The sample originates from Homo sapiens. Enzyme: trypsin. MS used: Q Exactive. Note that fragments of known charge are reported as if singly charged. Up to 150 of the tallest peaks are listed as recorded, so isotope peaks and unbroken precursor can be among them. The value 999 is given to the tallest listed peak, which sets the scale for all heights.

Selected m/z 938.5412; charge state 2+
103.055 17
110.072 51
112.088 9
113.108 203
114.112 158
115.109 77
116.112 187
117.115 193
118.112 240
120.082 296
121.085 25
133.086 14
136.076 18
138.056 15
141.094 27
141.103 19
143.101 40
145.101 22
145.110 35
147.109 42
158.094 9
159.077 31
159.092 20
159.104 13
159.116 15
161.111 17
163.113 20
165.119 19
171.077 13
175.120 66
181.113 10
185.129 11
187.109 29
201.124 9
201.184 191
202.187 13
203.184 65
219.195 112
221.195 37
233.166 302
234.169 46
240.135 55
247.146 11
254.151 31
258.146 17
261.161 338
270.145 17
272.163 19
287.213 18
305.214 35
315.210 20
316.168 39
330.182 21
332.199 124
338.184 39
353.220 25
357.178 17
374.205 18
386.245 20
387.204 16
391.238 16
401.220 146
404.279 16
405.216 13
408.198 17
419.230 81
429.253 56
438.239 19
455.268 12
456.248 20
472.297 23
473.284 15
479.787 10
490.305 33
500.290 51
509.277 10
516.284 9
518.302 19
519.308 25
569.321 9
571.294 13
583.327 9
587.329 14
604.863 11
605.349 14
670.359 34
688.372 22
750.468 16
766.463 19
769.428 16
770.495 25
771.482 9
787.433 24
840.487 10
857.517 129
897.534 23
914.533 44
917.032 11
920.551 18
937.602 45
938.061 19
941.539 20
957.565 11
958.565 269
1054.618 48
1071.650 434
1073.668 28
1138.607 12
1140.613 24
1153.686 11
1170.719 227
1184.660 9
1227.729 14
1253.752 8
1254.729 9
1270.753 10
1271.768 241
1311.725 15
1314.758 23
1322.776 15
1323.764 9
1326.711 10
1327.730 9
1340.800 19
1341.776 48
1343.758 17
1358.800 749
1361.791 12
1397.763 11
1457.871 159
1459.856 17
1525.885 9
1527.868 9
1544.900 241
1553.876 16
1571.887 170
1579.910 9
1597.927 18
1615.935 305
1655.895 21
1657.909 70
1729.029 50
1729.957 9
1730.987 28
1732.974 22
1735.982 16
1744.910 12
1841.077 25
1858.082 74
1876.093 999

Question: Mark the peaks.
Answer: 1876.09 precursor, 1358.80 y9, 1071.65 y6, 261.16 b2, 1615.94 y12, 233.17 a2, 958.57 y5, 1271.77 y8, 1544.90 y11, 118.11 reporter ion, 1170.72 y7, 113.11 reporter ion, 117.12 reporter ion, 116.11 reporter ion, 1457.87 y10, 114.11 reporter ion, 401.22 b4-H2O, 857.52 y4, 332.20 b3, 419.23 b4, 115.11 reporter ion, 175.12 y1, 240.14 ASV-H2O internal, 500.29 b5-H2O, 1729.03 y13, 1054.62 y6-NH3, 1341.78 y9-NH3, 234.17 a2 13C, 338.18 y2, 305.21 intact tag, 490.31 a5, 254.15 LAS-H2O internal, 159.08 AS internal, 187.11 SV internal, 787.43 b8-H2O, 688.37 b7-H2O, 941.54 y5-NH3, 1340.80 y9-H2O, 518.30 b5, 272.16 LAS internal, 136.08 imm. Y, 1597.93 y12-H2O, 258.15 ASV internal, 391.24 a4, 185.13 LA internal, 1153.69 y7-NH3, 840.49 y4-NH3, 1527.87 y11-NH3, 158.09 y1-NH3, 201.12 TV internal, 112.09 imm. R-NH3, 1253.75 y8-H2O

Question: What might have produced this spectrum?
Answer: FLASVSTVLTSK(+304.21)YR (99%)